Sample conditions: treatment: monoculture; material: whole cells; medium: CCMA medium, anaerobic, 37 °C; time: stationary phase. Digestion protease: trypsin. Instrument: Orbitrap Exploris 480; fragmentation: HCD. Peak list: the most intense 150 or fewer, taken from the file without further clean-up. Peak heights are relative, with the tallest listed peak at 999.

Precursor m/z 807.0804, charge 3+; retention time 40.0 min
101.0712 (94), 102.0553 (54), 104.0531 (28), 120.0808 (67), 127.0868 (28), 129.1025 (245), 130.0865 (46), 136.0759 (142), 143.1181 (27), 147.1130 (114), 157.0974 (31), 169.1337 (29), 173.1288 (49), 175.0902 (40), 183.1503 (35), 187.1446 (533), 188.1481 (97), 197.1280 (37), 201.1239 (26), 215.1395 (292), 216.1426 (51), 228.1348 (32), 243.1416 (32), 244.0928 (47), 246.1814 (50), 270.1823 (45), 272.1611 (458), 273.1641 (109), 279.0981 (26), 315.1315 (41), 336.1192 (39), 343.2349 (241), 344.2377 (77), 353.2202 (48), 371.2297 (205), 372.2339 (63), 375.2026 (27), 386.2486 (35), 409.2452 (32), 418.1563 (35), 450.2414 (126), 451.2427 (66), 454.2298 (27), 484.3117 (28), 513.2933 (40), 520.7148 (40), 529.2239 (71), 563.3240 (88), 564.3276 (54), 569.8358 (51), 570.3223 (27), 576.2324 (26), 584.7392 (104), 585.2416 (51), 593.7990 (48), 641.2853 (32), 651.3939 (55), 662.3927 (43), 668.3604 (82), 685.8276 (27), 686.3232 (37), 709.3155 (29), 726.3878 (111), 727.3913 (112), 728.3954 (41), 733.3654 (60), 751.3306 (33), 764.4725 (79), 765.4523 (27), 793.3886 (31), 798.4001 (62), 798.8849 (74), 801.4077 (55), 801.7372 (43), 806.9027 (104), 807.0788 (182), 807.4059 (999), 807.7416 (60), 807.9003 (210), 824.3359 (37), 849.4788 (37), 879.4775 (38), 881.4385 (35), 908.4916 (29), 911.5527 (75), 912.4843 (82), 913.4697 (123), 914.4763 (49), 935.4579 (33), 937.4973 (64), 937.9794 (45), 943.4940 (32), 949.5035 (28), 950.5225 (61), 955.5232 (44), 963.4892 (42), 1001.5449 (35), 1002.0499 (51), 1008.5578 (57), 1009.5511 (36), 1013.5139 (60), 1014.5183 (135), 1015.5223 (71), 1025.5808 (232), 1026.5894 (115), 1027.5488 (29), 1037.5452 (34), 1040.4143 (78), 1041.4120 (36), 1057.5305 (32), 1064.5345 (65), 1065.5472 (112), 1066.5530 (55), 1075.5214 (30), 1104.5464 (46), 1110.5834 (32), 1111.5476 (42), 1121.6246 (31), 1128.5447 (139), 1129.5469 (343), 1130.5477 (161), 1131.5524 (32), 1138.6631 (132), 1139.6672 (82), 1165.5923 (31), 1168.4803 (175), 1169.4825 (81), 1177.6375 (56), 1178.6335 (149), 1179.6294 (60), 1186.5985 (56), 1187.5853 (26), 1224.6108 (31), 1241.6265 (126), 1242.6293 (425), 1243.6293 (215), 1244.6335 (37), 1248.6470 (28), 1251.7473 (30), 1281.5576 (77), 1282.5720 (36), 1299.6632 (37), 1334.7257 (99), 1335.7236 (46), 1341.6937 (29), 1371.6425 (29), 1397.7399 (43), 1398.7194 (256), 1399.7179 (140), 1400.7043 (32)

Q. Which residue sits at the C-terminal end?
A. Lysine (K)

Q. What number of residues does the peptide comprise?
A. It has 20 residues.

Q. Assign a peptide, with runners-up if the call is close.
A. SSNEKYDSEQIINFINKYVK
Conf.: 99%

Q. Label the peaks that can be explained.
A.
101.0712,imm(Q)
102.0553,imm(E)
120.0808,imm(F)
129.1025,y1-H2O
130.0865,y1-NH3
136.0759,imm(Y)
147.1130,y1
246.1814,y2
375.2026,internal INF
409.2452,y3
418.1563,b4
513.2933,y8++
520.7148,b9++
529.2239,b5-NH3
569.8358,y9++
576.2324,b10-NH3++
584.7392,b10++
585.2416,b10++ 13C
641.2853,b11++
651.3939,y5
709.3155,b6
764.4725,y6
801.4077,precursor-NH3+++
801.7372,precursor-NH3+++ 13C
807.0788,precursor+++
824.3359,b7
911.5527,y7
937.4973,y15++
1001.5449,y16++
1002.0499,y16++ 13C
1008.5578,y8-NH3
1025.5808,y8
1026.5894,y8 13C
1040.4143,b9
1041.4120,b9 13C
1057.5305,y17-NH3++
1121.6246,y9-NH3
1128.5447,b19-NH3++
1138.6631,y9
1139.6672,y9 13C
1168.4803,b10
1169.4825,b10 13C
1251.7473,y10
1281.5576,b11
1282.5720,b11 13C
Probably mixed in: TLGVIDTWYLGM[Oxidation]VK, charge 2, m/z 806.43; its peaks: b2 215.1395, b3 272.1611, b4 371.2297, y4 450.2414, b5 484.3117, y5 563.3240, y6 726.3878, y8 1013.5139, y10 1241.6265